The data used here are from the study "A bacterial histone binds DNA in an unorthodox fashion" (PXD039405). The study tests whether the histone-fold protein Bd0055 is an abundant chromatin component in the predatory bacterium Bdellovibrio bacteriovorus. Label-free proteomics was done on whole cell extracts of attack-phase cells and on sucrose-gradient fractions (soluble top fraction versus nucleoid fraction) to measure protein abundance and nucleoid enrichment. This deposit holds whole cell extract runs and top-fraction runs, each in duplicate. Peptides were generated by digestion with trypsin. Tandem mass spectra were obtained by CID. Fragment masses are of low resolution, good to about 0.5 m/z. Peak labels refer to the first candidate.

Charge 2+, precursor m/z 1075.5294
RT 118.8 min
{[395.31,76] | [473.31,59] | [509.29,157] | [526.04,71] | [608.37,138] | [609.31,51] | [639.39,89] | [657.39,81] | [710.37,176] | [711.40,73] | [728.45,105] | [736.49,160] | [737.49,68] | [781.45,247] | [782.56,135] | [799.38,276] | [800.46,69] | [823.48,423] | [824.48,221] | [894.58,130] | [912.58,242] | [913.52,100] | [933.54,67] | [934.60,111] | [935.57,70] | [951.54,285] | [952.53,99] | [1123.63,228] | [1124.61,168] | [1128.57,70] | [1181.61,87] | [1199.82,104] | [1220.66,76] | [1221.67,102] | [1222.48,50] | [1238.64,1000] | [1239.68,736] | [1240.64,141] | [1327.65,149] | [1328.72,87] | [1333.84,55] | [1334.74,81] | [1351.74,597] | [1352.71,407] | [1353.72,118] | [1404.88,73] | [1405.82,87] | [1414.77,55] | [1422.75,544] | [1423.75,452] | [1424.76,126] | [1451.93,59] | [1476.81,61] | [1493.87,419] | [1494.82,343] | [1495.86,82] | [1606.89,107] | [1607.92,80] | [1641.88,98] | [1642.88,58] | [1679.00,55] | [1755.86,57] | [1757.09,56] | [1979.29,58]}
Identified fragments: 395.31 -> y3, 473.31 -> b5, 509.29 -> y4, 608.37 -> y5, 609.31 -> y5 M+1, 639.39 -> b7-H2O, 657.39 -> b7, 710.37 -> b8-H2O, 728.45 -> b8, 736.49 -> y6, 737.49 -> y6 M+1, 781.45 -> b9-H2O, 782.56 -> b9-H2O M+1, 799.38 -> b9, 800.46 -> b9 M+1, 823.48 -> y7, 824.48 -> y7 M+1, 894.58 -> b10-H2O, 912.58 -> b10, 913.52 -> b10 M+1, 933.54 -> y8-H2O, 934.60 -> y8-NH3, 935.57 -> y8-NH3 M+1, 951.54 -> y8, 952.53 -> y8 M+1, 1123.63 -> y10, 1124.61 -> y10 M+1, 1128.57 -> b12, 1181.61 -> b13-H2O, 1220.66 -> y11-H2O, 1221.67 -> y11-NH3, 1222.48 -> y11-NH3 M+1, 1238.64 -> y11, 1239.68 -> y11 M+1, 1327.65 -> b14, 1328.72 -> b14 M+1, 1333.84 -> y12-H2O, 1334.74 -> y12-NH3, 1351.74 -> y12, 1352.71 -> y12 M+1, 1404.88 -> y13-H2O, 1405.82 -> y13-NH3, 1414.77 -> b15, 1422.75 -> y13, 1423.75 -> y13 M+1, 1476.81 -> y14-NH3, 1493.87 -> y14, 1494.82 -> y14 M+1, 1606.89 -> y15, 1607.92 -> y15 M+1, 1641.88 -> b17, 1642.88 -> b17 M+1, 1755.86 -> b18
Candidate sequences:
  TGAQDALAAIDTAQSQVNGYR (99%)
PTMs: none | Formula: C89H144N28O34 | Calculated mass: 2149.0400 Da | Intensity explained: 91% | Residues the ladder does not order: T1-D5, G19-R21